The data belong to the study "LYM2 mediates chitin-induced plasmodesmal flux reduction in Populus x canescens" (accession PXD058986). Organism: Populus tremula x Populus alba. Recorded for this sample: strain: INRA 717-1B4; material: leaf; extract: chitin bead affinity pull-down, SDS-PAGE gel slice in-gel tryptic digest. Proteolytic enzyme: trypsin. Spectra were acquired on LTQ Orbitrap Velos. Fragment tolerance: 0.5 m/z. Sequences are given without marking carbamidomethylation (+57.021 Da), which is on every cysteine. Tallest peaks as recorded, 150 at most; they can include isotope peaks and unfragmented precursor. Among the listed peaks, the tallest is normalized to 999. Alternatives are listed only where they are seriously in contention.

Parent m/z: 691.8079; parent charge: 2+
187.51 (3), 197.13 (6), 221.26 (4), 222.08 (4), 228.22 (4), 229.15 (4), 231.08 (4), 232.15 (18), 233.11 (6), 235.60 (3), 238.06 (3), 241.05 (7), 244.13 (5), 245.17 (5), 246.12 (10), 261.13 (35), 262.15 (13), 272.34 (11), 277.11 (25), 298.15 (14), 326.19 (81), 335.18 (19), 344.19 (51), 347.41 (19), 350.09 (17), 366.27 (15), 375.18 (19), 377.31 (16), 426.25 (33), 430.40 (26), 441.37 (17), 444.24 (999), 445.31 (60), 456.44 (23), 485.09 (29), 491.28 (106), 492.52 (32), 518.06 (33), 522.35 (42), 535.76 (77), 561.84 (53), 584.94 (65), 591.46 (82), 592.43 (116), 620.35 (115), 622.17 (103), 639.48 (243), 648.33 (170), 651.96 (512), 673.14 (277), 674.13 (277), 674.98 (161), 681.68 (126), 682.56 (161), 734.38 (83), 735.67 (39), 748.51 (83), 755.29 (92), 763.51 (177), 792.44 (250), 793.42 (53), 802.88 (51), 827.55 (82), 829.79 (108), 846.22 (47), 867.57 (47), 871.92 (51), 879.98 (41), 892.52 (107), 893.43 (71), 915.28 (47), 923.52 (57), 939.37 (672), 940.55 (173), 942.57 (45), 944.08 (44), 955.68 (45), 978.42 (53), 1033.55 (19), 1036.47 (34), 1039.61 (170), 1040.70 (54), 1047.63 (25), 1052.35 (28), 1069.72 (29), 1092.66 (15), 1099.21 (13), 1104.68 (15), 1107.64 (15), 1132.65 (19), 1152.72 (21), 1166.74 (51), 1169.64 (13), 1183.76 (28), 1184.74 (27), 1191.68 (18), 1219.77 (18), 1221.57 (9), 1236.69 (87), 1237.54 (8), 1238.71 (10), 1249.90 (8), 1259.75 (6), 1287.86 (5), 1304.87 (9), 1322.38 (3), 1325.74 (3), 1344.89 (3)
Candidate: (ac)-ATEFEDGFPAEK
Est. probability: 99%
Other possibilities: -
Mods: acetylation on the N-terminus | Calculated mass: 1381.6038 Da | Neutral mass: 1381.601 Da | Stretches of unproven order: A1-T2, A10-E11
Marked peaks: 444.24 y4+; 939.37 b8+; 792.44 b7+; 763.51 y7+; 940.55 b8+ iso1; 1039.61 y9+; 648.33 y6+; 592.43 a5+; 620.35 b5+; 892.52 y8+; 491.28 b4+; 1236.69 b11+; 591.46 y5+; 326.19 b3-H2O+; 893.43 y8+ iso1; 584.94 y10++; 445.31 y4+ iso1; 1040.70 y9+ iso1; 793.42 b7+ iso1; 344.19 b3+; 1036.47 b9+; 426.25 y4-H2O+; 1237.54 b11+ iso1